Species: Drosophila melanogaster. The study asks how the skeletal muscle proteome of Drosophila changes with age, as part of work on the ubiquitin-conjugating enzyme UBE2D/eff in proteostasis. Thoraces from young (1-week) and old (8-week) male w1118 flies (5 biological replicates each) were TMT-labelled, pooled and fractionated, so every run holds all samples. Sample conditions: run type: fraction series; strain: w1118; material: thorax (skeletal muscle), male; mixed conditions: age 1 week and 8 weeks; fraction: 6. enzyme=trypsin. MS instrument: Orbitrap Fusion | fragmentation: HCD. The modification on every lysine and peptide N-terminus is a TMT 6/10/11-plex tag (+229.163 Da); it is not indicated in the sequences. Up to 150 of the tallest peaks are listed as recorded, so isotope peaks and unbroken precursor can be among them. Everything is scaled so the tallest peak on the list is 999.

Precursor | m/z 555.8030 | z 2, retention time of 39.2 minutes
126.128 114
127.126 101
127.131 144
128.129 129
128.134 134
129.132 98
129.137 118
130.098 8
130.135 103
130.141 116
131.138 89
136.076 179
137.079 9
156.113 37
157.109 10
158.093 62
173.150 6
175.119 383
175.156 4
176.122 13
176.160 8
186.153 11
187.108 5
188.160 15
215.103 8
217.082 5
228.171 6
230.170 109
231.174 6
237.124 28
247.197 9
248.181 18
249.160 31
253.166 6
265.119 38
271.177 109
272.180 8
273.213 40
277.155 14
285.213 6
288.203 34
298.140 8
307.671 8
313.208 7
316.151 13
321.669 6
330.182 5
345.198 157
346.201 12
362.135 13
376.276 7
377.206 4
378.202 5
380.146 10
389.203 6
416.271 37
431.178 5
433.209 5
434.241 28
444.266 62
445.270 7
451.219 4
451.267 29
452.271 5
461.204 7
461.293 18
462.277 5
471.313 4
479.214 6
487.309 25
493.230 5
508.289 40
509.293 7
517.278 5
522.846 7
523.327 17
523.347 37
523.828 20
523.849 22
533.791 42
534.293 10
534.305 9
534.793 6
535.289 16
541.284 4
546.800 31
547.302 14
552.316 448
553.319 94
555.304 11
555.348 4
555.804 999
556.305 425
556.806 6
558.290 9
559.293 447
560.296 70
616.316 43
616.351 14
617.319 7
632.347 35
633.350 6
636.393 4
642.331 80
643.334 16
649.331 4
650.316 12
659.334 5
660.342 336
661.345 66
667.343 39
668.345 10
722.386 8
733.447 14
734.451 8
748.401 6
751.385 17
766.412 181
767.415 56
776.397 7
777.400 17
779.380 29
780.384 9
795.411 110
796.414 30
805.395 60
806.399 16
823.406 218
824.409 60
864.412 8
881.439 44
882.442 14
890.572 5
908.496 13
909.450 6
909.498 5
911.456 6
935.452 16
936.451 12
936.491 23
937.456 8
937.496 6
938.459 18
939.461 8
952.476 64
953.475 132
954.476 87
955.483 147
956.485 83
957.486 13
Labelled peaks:
* 126.128 = reporter ion
* 127.126 = reporter ion
* 127.131 = reporter ion
* 128.129 = reporter ion
* 128.134 = reporter ion
* 129.132 = reporter ion
* 129.137 = reporter ion
* 130.135 = reporter ion
* 130.141 = reporter ion
* 131.138 = reporter ion
* 136.076 = imm. Y
* 137.079 = imm. Y iso1
* 157.109 = y(1)-H2O
* 158.093 = y(1)-NH3
* 175.119 = y(1)
* 176.122 = y(1) iso1
* 187.108 = VD-CO internal
* 215.103 = VD internal
* 217.082 = DT internal
* 230.170 = cleaved tag
* 231.174 = cleaved tag iso1
* 237.124 = TY-CO internal
* 249.160 = YI-CO internal
* 265.119 = TY internal
* 271.177 = y(2)-NH3
* 272.180 = y(2)-NH3 iso1
* 277.155 = YI internal
* 288.203 = y(2)
* 298.140 = VDT-H2O internal
* 316.151 = VDT internal
* 345.198 = b(1)
* 346.201 = b(1) iso1
* 362.135 = DTY-H2O internal
* 378.202 = TYI internal
* 380.146 = DTY internal
* 416.271 = a(2)
* 434.241 = y(3)-NH3
* 444.266 = b(2)
* 445.270 = b(2) iso1
* 451.267 = y(3)
* 452.271 = y(3) iso1
* 479.214 = VDTY internal
* 493.230 = DTYI internal
* 534.305 = y(4)-H2O
* 535.289 = y(4)-NH3
* 541.284 = b(3)-H2O
* 546.800 = p-H2O++
* 547.302 = p-H2O++ iso1
* 552.316 = y(4)
* 553.319 = y(4) iso1
* 555.804 = p++
* 556.305 = p++ iso1
* 556.806 = p++ iso2
* 559.293 = b(3)
* 560.296 = b(3) iso1
* 632.347 = a(4)
* 633.350 = a(4) iso1
* 642.331 = b(4)-H2O
* 643.334 = b(4)-H2O iso1
* 649.331 = y(5)-H2O
* 650.316 = y(5)-NH3
* 660.342 = b(4)
* 661.345 = b(4) iso1
* 667.343 = y(5)
* 668.345 = y(5) iso1
* 748.401 = y(6)-H2O
* 766.412 = y(6)
* 767.415 = y(6) iso1
* 795.411 = a(5)
* 796.414 = a(5) iso1
* 805.395 = b(5)-H2O
* 806.399 = b(5)-H2O iso1
* 823.406 = b(5)
* 824.409 = b(5) iso1
* 908.496 = a(6)
* 909.498 = a(6) iso1
* 936.491 = b(6)
* 937.496 = b(6) iso1
First choice: DVDTYIR
ID confidence: very high, 99%
Lower-ranked matches: n/a
Modified residues: only the fixed ones
Precursor mass error: -0.5 ppm
Backbone bonds with an ion: 6 of 6
Taxon: Drosophila melanogaster
Neutral mass: 1109.591 Da